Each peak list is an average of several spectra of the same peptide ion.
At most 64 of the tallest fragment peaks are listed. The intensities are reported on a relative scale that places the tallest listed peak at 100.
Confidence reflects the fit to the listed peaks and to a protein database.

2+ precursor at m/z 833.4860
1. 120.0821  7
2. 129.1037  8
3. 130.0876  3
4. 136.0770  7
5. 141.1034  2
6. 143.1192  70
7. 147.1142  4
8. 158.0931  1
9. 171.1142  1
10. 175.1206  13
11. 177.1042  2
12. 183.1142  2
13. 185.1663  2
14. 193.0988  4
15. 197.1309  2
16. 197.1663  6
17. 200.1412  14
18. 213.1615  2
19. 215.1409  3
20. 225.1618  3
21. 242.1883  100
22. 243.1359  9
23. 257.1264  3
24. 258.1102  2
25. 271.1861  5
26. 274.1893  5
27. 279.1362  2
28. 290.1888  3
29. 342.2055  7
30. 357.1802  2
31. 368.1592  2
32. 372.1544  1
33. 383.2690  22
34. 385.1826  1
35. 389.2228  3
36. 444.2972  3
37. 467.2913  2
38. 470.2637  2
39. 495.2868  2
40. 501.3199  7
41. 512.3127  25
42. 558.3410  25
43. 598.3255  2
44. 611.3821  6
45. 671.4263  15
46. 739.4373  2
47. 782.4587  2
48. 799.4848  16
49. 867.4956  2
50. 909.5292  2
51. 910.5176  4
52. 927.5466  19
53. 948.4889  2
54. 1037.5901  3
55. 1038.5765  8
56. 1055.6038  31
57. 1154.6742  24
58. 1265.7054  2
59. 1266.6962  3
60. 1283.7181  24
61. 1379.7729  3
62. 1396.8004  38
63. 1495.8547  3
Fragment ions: 175.12 = y1, 274.19 = y2, 444.30 = y4, 501.32 = y5, 558.34 = y6, 671.43 = y7, 799.48 = y8, 927.55 = y9, 1055.60 = y10, 1154.67 = y11, 1283.72 = y12, 1396.80 = y13, 171.11 = b1, 383.27 = b3, 512.31 = b4, 611.38 = b5, 739.44 = b6, 867.50 = b7, 158.09 = y1-NH3, 782.46 = y8-NH3, 910.52 = y9-NH3, 1038.58 = y10-NH3, 1265.71 = y12-H2O, 1266.70 = y12-NH3, 1379.77 = y13-NH3, 143.12 = a1, 242.19 = a2, 185.17 = int. VL-CO, 213.16 = int. VL, 215.14 = int. LE-CO, 243.14 = int. LE, 257.13 = int. QQ, 342.21 = int. VLE, 357.18 = int. EVQ, 385.18 = int. QQQ, 470.26 = int. LEVQ
Best match: (+57.02)-LVLEVQQQLGGGIVR
Certainty: 99%
Other candidates: none
Modifications: carbamidomethylation on the N-terminus | Elemental formula: C73H128N22O22 | Calculated mass: 1664.9574 Da | Matched intensity: 84% | Bond coverage: 13 of 14

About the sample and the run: The sample was sourced from Escherichia coli. Spectra were acquired by HCD fragmentation.